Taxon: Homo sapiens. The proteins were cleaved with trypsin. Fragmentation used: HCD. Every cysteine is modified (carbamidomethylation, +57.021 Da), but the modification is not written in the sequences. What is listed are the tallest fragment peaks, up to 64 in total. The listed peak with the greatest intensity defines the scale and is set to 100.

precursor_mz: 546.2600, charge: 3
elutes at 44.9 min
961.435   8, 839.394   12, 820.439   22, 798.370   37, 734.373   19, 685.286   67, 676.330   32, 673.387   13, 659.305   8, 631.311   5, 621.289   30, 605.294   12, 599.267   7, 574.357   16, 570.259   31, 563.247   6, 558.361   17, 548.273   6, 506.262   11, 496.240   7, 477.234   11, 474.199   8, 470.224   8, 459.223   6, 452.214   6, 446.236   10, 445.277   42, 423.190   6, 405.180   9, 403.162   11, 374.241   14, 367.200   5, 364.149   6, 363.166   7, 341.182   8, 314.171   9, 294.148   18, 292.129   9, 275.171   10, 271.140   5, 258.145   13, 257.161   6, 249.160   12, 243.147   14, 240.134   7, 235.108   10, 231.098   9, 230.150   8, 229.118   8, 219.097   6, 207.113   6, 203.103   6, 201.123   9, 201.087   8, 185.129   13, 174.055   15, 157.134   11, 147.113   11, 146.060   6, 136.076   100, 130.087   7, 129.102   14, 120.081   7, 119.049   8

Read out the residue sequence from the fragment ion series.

The precursor ion (m/z 546.2600, charge 3+) has a neutral mass of 1635.758 Da.

With water plus a proton (19.018) as the starting point, the y ladder from the C-terminus reads:
y1 147.113: +128.095 = K
y2 294.148: +147.035 = M(+15.99)
y3 423.190: +129.042 = E
y4 570.259: +147.069 = F
y5 685.286: +115.027 = D
y6 798.370: +113.084 = L/I
y7 961.435: +163.065 = Y
From the final y ion to the whole peptide (MH+): 675.33 = a gap, left open

The b series goes from the N-terminus, and its starting value is a proton (1.007):
b2 185.129: +184.122 = tentatively A + L/I, order unknown
b3 314.171: +129.042 = E
b4 477.234: +163.063 = Y
b5 605.294: +128.060 = Q
b6 676.330: +71.036 = A
b7 839.394: +163.064 = Y

Together the steps give [184.122 Da]EYQAYLDFEM(ox)K, with each open stretch written as its mass. L = Leu or Ile.

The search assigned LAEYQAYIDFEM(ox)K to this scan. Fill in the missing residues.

- LA: calculated 184.121, observed 184.122
Total: 1635.749 Da calculated, 1635.758 Da from the precursor.

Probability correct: 0.90
Labelled peaks: 120.081 [immonium F]; 129.102 [y1-H2O]; 130.087 [y1-NH3]; 136.076 [immonium Y]; 147.113 [y1]; 157.134 [a2]; 185.129 [b2]; 201.087 [internal AE]; 201.123 [internal ID-CO]; 207.113 [internal AY-CO]; 229.118 [internal ID]; 230.150 [y2-CH4SO]; 235.108 [internal AY]; 292.129 [internal YQ]; 294.148 [y2]; 314.171 [b3]; 363.166 [internal YQA]; 364.149 [internal AEY]; 405.180 [y3-H2O]; 423.190 [y3]; 459.223 [b4-H2O]; 477.234 [b4]; 506.262 [y4-CH4SO]; 570.259 [y4]; 605.294 [b5]; 621.289 [y5-CH4SO]; 659.305 [b6-NH3]; 676.330 [b6]; 685.286 [y5]; 734.373 [y6-CH4SO]; 798.370 [y6]; 839.394 [b7]; 961.435 [y7]